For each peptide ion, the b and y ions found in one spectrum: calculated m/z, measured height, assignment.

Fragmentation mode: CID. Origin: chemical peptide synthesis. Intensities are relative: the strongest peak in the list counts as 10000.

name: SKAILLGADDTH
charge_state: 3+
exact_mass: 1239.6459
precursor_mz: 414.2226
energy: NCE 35
m_z: [615.237,308.122,487.178,513.340,313.715,626.424,364.664,377.745,558.215,342.226,279.611,400.255,372.151,683.445,435.258,257.124,421.206,492.772,129.066,156.077,216.134,244.093,728.321,543.295]
i: [10000,7700,6899,6802,5601,5498,4099,3401,2400,1899,1600,1600,1100,1100,1000,800,600,600,500,400,400,400,400,300]
ion: ["y6","y6 2+","y4","b5","b6 2+","b6","y7 2+","b8 2+","y5","b7 2+","y5 2+","b4","y3","b7","b9 2+","y2","y8 2+","b10 2+","y2 2+","y1","b2","y4 2+","y7","b11 2+"]

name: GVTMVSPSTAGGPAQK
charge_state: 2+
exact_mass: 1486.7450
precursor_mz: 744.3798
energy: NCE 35
m_z: [1000.506,913.474,557.304,575.286,488.254,1099.574,666.335,931.455,615.811,500.283,628.341,389.185,443.261,1341.647,258.145,729.389,988.477,1045.498,816.421,860.418,1213.588,1230.615,672.339,759.371]
i: [10000,7598,3000,2300,2200,1801,1600,900,800,700,700,600,600,600,400,400,400,400,300,300,200,200,100,100]
ion: ["y11","y10","y6","b6","b5","y12","y14 2+","b10","y13 2+","y5","y7","b4","y4","b15","b3","y8","b11","b12","y9","b9","b14","y13","b7","b8"]

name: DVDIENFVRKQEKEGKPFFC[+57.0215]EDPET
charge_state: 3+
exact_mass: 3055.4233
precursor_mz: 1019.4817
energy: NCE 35
m_z: [1356.142,958.497,1298.629,1154.092,865.939,346.161,1141.451,856.877,1307.616,1080.558,1234.107,1243.094,801.418,1326.567,1421.671,737.370,833.368,894.450,1216.632,330.130,672.849,897.329,1088.537,1112.539,1186.073,1455.610,1473.733]
i: [10000,4600,3000,2000,1801,1400,1400,1200,1200,1000,800,800,600,600,600,400,400,400,400,200,200,200,200,200,200,200,200]
ion: ["b22 2+","b16 2+","b21 2+","b19 2+","b14 2+","y3","y9","y14 2+","y21 2+","b18 2+","b20 2+","y20 2+","b13 2+","y11","y23 2+","b12 2+","b7","b15 2+","b10","b3","b11 2+","y7","b9","y18 2+","y19 2+","y12","b12"]

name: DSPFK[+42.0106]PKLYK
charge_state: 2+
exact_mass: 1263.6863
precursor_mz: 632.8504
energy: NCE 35
m_z: [531.821,575.337,648.408,617.293,818.513,1118.588,965.582,1062.635,955.525,310.176,423.260,483.295,447.187]
i: [10000,6401,2000,700,700,500,400,400,300,200,200,200,100]
ion: ["y8 2+","y9 2+","y5","b5","y6","b9","y7","y8","b8","y2","y3","y7 2+","b4"]

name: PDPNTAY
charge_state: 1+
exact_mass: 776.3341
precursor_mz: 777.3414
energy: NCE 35
m_z: [565.262,596.267,525.230,424.183,680.289,354.166]
i: [10000,8501,1899,800,300,100]
ion: ["y5","b6","b5","b4","y6","y3"]

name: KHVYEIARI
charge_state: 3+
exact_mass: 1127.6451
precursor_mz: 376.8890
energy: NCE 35
m_z: [359.240,472.324,365.230,601.367,236.666,329.171,264.650,657.336,385.713,288.203,528.293,382.719,499.283,266.161,500.782,132.102,432.253,180.124,421.232]
i: [10000,7998,5298,2800,2100,2100,1899,1600,1300,1000,700,600,500,400,400,200,200,100,100]
ion: ["y3","y4","b3","y5","y4 2+","b5 2+","b4 2+","b5","b6 2+","y2","b4","y6 2+","b8 2+","b2","y8 2+","y1","y7 2+","y3 2+","b7 2+"]

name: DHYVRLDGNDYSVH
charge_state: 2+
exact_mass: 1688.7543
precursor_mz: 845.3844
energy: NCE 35
m_z: [787.871,1534.692,899.437,1185.528,791.332,505.241,718.315,719.341,784.410,1070.501,1348.592,767.850,1435.624,674.799,342.177,416.156,593.268,1274.612,620.267,671.326,906.359,1019.443,1175.544,1437.676,255.145,253.093,515.225,734.310]
i: [10000,3799,2600,2300,2200,1400,1000,700,700,700,700,600,600,500,400,400,400,400,300,300,300,300,300,300,200,100,100,100]
ion: ["y13 2+","b13","b7","b10","y7","y4","b12 2+","y12 2+","b6","b9","b11","b13 2+","b12","b11 2+","y3","b3","b10 2+","y11","y5","b5","y8","y9","y10","y12","y2","b2","b4","y6"]

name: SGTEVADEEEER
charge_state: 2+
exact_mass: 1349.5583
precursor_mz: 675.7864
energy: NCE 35
m_z: [877.353,806.316,976.422,474.219,691.289,562.247,545.257,433.204,603.760,660.284,375.151,1105.464,304.162,789.326,1047.411,918.369,1176.454,553.236,246.108]
i: [10000,4600,2900,2000,1500,1300,1000,900,800,800,700,700,500,500,500,400,400,300,200]
ion: ["y7","y6","y8","b5","y5","y4","b6","y3","y10 2+","b7","b4","y9","y2","b8","b10","b9","b11","y9 2+","b3"]